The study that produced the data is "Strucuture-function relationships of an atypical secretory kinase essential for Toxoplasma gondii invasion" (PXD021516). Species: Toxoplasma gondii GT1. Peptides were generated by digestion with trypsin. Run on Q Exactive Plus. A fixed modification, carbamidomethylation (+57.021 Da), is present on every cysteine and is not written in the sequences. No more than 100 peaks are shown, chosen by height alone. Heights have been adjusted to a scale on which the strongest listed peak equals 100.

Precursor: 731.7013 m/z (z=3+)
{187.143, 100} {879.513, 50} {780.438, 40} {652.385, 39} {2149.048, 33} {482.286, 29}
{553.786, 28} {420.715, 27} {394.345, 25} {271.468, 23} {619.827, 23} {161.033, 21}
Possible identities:
1. SGTFSDSQVEYLVQGLLHGR (low)
Measured neutral mass: 2192.082 Da
Peak labels: y4 = 482.29, y6 = 652.39, y7 = 780.44, y8 = 879.51